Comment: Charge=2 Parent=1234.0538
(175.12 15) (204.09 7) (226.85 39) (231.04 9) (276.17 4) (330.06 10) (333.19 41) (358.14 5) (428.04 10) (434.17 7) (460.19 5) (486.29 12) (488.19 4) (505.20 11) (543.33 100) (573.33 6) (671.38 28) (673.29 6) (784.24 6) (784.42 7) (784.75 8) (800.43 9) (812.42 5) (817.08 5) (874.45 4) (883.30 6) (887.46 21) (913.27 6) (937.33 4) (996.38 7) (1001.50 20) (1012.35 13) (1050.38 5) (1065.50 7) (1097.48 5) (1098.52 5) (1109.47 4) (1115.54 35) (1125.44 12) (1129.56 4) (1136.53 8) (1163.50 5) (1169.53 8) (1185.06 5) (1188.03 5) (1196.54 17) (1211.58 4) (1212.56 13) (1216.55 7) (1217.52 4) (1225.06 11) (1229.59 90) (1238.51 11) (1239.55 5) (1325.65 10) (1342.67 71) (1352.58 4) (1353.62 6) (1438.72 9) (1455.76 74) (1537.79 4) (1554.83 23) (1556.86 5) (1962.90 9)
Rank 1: FDGNAC(gsh)VLLNNNSEQPIGTR
Reliability: 0.90
Monoisotopic mass: 2466.0904 Da; Error: +1.1 ppm; Share of listed intensity explained: 72%; Bonds covered: 15 of 19; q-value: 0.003; Protein match: Large ribosomal subunit protein uL14 (rplN, P0ADY5); Location: 79-98; Protein's organism: Escherichia coli; Measured neutral mass: 2466.093 Da; Residues whose order the peaks leave open: F1-N4, P16-I17
Interpreted peaks:
- 175.12: y1 +R
- 276.17: y2 +T
- 333.19: y3 +G
- 543.33: y5 +PI
- 671.38: y6 +Q
- 800.43: y7 +E
- 887.46: y8 +S
- 1001.50: y9 +N
- 1115.54: y10 +N
- 1229.59: y11 +N
- 1342.67: y12 +L
- 1455.76: y13 +L
- 1554.83: y14 +V
- 1962.90: y15 +C(gsh)
- 434.17: b4
- 505.20: b5 +A
- 913.27: b6 +C(gsh)
- 1012.35: b7 +V
- 1125.44: b8 +L
- 1238.51: b9 +L
- 1098.52: y10-NH3
- 1211.58: y11-H2O
- 1212.56: y11-NH3
- 1325.65: y12-NH3
- 1438.72: y13-NH3
- 1537.79: y14-NH3
- 1065.50: y17-H2O^2+
- 1225.06: prec-H2O^2+
- 358.14: internal DGNA

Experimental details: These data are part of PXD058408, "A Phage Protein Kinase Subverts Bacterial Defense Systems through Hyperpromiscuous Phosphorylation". The sample was prepared from Escherichia coli. Conditions of this sample: material: cells. The enzyme used for digestion was trypsin. The method of fragmentation was HCD.